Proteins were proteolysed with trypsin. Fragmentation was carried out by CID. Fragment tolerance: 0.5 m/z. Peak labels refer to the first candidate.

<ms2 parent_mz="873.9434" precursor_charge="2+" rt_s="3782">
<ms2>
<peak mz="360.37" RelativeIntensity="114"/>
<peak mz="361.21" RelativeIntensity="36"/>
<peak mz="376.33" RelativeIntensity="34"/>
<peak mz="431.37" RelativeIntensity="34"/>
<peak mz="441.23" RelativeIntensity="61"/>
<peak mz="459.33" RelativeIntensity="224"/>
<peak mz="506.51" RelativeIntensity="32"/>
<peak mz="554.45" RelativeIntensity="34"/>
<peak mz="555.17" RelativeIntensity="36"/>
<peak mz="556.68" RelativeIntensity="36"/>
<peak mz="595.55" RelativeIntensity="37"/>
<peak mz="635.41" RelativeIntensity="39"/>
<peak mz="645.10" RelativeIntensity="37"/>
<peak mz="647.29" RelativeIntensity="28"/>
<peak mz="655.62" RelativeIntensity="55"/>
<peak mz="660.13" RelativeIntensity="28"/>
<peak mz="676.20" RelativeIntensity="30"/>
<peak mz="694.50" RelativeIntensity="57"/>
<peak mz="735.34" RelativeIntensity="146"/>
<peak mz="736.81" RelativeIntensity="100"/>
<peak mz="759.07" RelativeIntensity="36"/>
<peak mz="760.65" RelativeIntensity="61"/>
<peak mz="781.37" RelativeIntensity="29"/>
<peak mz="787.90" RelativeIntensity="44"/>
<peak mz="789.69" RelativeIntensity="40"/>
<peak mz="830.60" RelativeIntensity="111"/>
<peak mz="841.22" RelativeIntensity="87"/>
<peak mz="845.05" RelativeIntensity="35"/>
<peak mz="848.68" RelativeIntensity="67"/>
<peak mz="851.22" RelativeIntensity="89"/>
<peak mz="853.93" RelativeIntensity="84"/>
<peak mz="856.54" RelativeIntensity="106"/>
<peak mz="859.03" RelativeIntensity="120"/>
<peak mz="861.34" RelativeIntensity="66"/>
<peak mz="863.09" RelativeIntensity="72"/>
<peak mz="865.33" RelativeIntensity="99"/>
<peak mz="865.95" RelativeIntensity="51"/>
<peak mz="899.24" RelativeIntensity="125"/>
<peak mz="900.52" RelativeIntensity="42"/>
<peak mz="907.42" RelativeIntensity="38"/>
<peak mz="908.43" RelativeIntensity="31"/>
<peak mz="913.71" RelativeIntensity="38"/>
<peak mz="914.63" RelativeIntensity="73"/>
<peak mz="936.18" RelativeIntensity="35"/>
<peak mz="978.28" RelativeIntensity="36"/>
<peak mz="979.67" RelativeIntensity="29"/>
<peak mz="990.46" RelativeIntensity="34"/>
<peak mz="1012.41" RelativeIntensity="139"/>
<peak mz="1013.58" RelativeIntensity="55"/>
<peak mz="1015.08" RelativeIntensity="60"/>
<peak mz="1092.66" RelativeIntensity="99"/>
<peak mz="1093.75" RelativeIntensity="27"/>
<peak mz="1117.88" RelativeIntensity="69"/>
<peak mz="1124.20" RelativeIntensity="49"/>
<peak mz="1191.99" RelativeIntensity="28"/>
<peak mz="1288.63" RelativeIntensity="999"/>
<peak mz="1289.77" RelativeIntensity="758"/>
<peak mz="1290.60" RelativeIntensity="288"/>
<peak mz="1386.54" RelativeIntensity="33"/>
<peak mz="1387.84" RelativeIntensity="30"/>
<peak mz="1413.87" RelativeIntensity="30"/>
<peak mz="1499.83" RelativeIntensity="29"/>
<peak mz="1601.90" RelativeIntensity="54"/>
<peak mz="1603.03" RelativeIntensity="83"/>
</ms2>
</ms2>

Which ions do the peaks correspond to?
360.37 b3
431.37 a4
441.23 b4-H2O
459.33 b4
645.10 y11²⁺
694.50 y12²⁺
735.34 y6
759.07 y13²⁺
830.60 y7-H2O
848.68 y7
899.24 b8
1012.41 b9
1013.58 b9 isotope
1092.66 y9
1093.75 y9 isotope
1288.63 y11
1289.77 y11 isotope
1386.54 b12
1387.84 y12

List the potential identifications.
TEEVPVDELPNYITK (prob. 99%)

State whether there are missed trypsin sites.
The peptide contains none.

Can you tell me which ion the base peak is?
m/z 1288.63 is assigned as y11, that is, the last 11 residues (PVDELPNYITK), charge 1+.

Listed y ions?
y6, y7, y9, y11, y12 and y13.